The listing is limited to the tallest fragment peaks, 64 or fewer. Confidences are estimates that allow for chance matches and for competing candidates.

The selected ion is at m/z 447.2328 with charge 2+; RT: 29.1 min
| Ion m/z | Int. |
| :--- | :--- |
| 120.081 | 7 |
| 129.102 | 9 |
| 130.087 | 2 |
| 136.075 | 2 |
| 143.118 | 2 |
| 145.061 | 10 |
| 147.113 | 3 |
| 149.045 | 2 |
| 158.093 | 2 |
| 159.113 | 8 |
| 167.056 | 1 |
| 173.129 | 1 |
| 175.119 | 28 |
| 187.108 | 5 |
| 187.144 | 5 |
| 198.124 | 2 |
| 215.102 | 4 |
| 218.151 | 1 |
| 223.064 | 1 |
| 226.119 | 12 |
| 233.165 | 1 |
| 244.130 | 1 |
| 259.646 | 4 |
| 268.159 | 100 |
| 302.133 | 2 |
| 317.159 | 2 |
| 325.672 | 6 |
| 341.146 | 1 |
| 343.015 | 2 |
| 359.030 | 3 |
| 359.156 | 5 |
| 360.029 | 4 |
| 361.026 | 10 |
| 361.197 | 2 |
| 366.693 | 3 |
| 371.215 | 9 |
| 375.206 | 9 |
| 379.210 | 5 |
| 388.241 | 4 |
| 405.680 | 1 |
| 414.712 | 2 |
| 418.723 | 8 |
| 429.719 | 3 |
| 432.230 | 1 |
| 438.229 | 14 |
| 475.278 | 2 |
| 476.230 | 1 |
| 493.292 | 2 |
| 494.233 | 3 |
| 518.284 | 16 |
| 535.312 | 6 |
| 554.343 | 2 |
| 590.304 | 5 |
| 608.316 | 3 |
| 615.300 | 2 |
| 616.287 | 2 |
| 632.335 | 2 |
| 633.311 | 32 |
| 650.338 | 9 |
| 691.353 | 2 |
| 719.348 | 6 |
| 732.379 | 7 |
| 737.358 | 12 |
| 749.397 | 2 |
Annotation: 175.12 (y1), 388.24 (y3), 535.31 (y4), 268.16 (y4(2+)), 650.34 (y5), 325.67 (y5(2+)), 375.21 (y6(2+)), 418.72 (y7(2+)), 145.06 (b2), 244.13 (b3), 359.16 (b4), 719.35 (b7), 158.09 (y1-NH3), 371.22 (y3-NH3), 518.28 (y4-NH3), 259.65 (y4-NH3(2+)), 633.31 (y5-NH3), 317.16 (y5-NH3(2+)), 732.38 (y6-NH3), 366.69 (y6-NH3(2+)), 226.12 (b3-H2O), 341.15 (b4-H2O), 691.35 (a7), 438.23 (p-H2O(2+)), 159.11 (int SV-CO), 187.11 (int SV), 215.10 (int VD), 302.13 (int SVD), 361.20 (int FGR), 120.08 (F immonium)
Ranking:
1. GSVDFGRR [confident]
Modified residues: none; Chemical formula: C37H60N14O12; Precursor error: -0.5 ppm; Matched intensity: 76%; Bonds covered: 6 of 7; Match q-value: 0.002; Protein: Fibrinogen beta chain (fgb, A0A8C4DSN1); Species: Dicentrarchus labrax; Measured neutral mass: 892.451 Da; Termini: one end was not made by the enzyme; Order not shown by the fragments: G6-R7

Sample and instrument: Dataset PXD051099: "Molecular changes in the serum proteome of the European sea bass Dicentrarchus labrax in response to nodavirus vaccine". The sample material stems from Dicentrarchus labrax. Experimental condition: material: blood serum. Proteins were proteolysed with trypsin. Source instrument: Orbitrap Exploris 480.